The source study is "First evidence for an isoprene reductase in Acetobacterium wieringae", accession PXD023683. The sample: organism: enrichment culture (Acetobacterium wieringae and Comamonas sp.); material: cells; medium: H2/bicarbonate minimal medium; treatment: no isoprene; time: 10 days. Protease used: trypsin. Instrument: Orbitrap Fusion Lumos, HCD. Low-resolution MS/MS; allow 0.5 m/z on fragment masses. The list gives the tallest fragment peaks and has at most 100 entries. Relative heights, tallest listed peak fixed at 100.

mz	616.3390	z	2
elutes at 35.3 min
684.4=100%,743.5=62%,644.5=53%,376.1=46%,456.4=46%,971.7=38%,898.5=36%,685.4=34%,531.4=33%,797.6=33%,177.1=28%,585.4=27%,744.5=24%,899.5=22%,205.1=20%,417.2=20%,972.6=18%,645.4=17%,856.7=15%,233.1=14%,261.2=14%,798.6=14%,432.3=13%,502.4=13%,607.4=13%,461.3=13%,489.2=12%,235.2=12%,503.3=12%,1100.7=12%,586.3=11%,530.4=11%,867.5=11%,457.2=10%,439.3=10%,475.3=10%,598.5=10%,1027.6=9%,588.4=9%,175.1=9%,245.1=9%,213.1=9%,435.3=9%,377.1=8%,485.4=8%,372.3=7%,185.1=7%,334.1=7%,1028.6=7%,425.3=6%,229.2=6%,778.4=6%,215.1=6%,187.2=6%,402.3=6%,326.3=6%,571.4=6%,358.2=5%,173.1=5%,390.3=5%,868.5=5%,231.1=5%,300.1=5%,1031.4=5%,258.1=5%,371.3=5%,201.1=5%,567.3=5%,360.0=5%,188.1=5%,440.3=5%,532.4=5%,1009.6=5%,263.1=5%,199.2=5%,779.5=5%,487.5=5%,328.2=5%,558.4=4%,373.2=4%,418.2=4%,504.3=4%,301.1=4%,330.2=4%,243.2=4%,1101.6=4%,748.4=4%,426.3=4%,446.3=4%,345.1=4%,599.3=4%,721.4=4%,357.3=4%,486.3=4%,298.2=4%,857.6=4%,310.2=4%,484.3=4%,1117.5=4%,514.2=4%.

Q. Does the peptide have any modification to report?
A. None to report.

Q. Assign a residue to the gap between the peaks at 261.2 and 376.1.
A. Gap of 114.9 observed, consistent with residue mass 115.0 for aspartate (D).

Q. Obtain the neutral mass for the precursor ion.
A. With 1.00728 as the proton mass, (m/z − 1.00728) × 2 = 1230.663 Da.

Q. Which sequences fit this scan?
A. MEDIVIVSAVR
Match confidence: 0.99

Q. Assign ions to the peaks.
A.
743.5: y7
644.5: y6
376.1: b3
971.7: y9
531.4: y5
744.5: y7 13C
972.6: y9 13C
645.4: y6 13C
856.7: y8
233.1: a2
261.2: b2
432.3: y4
607.4: precursor-18^2
461.3: a4
489.2: b4
1100.7: y10
588.4: b5
175.1: y1
377.1: b3 13C
372.3: y7^2
358.2: b3-18
532.4: y5 13C
243.2: b2-18
1101.6: y10 13C
857.6: y8 13C

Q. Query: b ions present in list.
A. b2, b3, b4 and b5.

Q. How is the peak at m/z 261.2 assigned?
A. m/z 261.2: b2, the first 2 residues (ME), charge 1+.